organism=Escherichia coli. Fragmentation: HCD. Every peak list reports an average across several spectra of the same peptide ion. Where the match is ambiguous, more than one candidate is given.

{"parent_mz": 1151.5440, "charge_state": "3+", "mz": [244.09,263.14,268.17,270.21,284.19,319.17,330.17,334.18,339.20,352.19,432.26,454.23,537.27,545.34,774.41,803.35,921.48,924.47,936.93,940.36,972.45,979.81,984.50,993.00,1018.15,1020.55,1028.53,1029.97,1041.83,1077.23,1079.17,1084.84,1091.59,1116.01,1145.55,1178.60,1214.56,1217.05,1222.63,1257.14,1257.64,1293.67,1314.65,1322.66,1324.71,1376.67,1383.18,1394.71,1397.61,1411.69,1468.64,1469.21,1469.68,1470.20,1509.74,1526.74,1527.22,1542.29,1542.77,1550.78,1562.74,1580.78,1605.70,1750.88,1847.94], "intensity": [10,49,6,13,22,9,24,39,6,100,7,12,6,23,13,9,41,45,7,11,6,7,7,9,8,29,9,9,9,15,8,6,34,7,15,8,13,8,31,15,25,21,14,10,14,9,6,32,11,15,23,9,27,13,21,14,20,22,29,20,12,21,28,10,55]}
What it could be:
- SLEAN[Deamidated]N[Deamidated]GHDGTWIAHPGLADTAMAVFNDILGSR [almost certain, 99%]
Molecular formula: C149H226N42O51S
Explained intensity: 59%
Stretches of unproven order: S1-L2, A4-N5, G10-I13, G17-L18, N27-D28, G31-R33
Annotated peaks: 268.17 -> int. PGL; 319.17 -> y(3); 330.17 -> b(3); 339.20 -> int. PGLA; 432.26 -> y(4); 454.23 -> int. PGLAD; 545.34 -> y(5); 774.41 -> y(7); 803.35 -> b(15)^2; 921.48 -> y(8); 924.47 -> y(18)^2; 936.93 -> b(18)^2; 940.36 -> b(9); 972.45 -> b(19)^2; 984.50 -> y(19)-NH3^2; 993.00 -> y(19)^2; 1020.55 -> y(9); 1028.53 -> y(20)^2; 1029.97 -> b(20)^2; 1041.83 -> y(30)^3; 1084.84 -> y(31)^3; 1091.59 -> y(10); 1116.01 -> b(22)^2; 1145.55 -> parent-H2O^3; 1217.05 -> b(24)^2; 1222.63 -> y(11); 1257.14 -> y(24)^2; 1257.64 -> y(24)^2 isotope; 1293.67 -> y(12); 1314.65 -> y(25)^2; 1383.18 -> y(26)^2; 1394.71 -> y(13); 1397.61 -> b(13); 1411.69 -> y(27)^2; 1468.64 -> b(14); 1469.21 -> y(28)^2; 1509.74 -> y(14); 1580.78 -> y(15); 1605.70 -> b(15); 1750.88 -> y(17); 1847.94 -> y(18)